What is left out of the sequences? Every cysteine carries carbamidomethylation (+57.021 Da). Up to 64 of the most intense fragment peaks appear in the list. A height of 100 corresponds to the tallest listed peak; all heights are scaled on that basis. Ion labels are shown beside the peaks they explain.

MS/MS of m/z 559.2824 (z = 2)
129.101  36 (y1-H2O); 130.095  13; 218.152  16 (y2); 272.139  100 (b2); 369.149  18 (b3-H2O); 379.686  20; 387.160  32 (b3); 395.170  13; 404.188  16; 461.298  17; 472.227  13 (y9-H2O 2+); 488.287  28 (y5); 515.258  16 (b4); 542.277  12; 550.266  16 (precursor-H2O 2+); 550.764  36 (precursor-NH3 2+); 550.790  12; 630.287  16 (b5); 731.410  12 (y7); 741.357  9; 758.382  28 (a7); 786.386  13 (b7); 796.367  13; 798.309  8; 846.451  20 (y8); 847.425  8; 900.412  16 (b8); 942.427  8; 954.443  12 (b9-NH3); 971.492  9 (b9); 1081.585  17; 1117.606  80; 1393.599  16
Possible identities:
- RN(deam)DKDGVNAK: almost certain
PTMs: deamidation on N2
Calculated mass: 1116.5524 Da
Precursor mass error: -1.9 ppm
Bond coverage: 7 of 9
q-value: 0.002
Residues whose order the peaks leave open: R1-N2, G6-V7

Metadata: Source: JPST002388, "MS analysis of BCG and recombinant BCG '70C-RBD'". Sample details: organism: Mycobacterium bovis BCG; medium: Sauton medium; extract: SDS-PAGE gel band, in-gel trypsin digest. Cleavage enzyme: trypsin. MS/MS acquired on TripleTOF 5600.